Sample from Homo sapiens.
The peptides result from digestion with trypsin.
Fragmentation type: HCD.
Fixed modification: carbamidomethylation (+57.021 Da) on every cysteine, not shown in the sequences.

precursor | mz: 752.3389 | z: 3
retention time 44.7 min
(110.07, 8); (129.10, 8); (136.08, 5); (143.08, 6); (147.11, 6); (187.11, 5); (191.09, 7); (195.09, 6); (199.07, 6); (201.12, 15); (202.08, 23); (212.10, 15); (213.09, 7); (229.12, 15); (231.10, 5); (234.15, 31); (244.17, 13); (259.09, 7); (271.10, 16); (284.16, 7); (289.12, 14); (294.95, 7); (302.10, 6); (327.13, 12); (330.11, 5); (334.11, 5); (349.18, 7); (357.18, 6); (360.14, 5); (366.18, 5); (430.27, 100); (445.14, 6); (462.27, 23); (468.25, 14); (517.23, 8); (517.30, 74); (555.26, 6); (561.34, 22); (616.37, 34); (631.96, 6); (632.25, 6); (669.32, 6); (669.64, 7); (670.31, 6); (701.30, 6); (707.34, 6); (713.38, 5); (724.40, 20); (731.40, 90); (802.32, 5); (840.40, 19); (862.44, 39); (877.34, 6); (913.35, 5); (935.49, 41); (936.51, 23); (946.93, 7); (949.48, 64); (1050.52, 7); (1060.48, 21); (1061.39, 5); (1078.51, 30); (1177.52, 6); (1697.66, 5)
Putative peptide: SNSLDDSTEEVQ(deam)SMDVSPVSK, probability 0.99
Mods: deamidation on Q12 | Formula: C90H147N23O42S | Calculated monoisotopic mass: 2253.9795 Da | Error: +6.8 ppm | Share of listed intensity explained: 61% | Protein: MAP7 domain-containing protein 2 (MAP7D2, Q96T17) | Location: 634-654 | Protein's organism: Homo sapiens | Residues the ladder does not order: S1-N2, L4-D5, S7-V11, P18-V19
Fragment annotation: y(1) = 147.11 | y(2) = 234.15 | y(4) = 430.27 | y(5) = 517.30 | y(6) = 616.37 | y(7) = 731.40 | y(8) = 862.44 | y(9) = 949.48 | y(10) = 1078.51 | b(2) = 202.08 | b(3) = 289.12 | b(5) = 517.23 | b(6) = 632.25 | y(1)-H2O = 129.10 | b(3)-H2O = 271.10 | b(10)-NH3 = 1061.39 | internal-VS = 187.11 | internal-SL = 201.12 | internal-TE-H2O = 213.09 | internal-LD = 229.12 | internal-TE = 231.10 | internal-EE = 259.09 | internal-VSP = 284.16 | internal-SMD = 334.11 | internal-TEE = 360.14